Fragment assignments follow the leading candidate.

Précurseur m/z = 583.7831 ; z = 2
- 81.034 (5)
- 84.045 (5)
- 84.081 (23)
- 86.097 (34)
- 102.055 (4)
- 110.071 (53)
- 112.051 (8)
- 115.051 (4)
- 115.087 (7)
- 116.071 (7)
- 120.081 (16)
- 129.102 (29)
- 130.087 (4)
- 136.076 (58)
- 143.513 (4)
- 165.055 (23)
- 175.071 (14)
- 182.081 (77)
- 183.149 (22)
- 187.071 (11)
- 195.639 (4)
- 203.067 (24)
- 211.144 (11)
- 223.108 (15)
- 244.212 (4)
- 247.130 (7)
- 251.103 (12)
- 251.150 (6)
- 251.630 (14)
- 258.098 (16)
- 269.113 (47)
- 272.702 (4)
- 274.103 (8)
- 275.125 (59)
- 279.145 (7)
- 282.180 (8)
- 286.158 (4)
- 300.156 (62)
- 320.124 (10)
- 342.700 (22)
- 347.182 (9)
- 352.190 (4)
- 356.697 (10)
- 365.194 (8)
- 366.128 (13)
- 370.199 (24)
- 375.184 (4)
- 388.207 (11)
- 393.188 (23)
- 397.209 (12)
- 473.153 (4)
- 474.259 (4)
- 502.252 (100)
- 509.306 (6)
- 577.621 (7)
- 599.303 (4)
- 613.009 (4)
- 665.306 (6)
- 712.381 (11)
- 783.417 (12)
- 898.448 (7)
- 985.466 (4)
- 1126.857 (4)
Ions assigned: y1 +Y 182.081; y2 +S 269.113; y6 665.306; b2 +HH 275.125; b3 +L 388.207; b4 +N 502.252; b5 +P 599.303; b5++ 300.156; b6 +L 712.381; b6++ 356.697; b7 +A 783.417; b8 +D 898.448; b9 +S 985.466; y2-H2O 251.103; y3-H2O 366.128; b3-H2O 370.199; a2 247.130; a4 474.259; internal-DS-CO 175.071; internal-PL-CO 183.149; internal-AD 187.071; internal-DS 203.067; internal-PL 211.144; internal-HL 251.150; internal-ADS 274.103; internal-PLA 282.180; internal-HLN 365.194; internal-PLAD 397.209; imm. L/I 86.097; imm. H 110.071; imm. Y 136.076
Call: HHLNPLADSY, almost certain
Chemical formula: C52H75N15O16 | Monoisotopic mass: 1165.5516 Da | Matched intensity: 71% | Cleavages seen: 8 of 9 | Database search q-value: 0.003 | Protein: AT-rich interactive domain-containing protein 5B (ARID5B, Q14865) | Location: 791-800 | Observed mass: 1165.552 Da | Stretches of unproven order: none

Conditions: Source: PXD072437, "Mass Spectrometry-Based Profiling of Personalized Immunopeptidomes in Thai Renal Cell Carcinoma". Sample organism: Homo sapiens. Recorded for this sample: material: kidney tumour tissue; clinical group: renal cell carcinoma; extract: HLA class I immunopeptides (W6/32 immunoprecipitation); fraction: 2. The workflow contained no protease digestion step. The instrument was Q Exactive HF.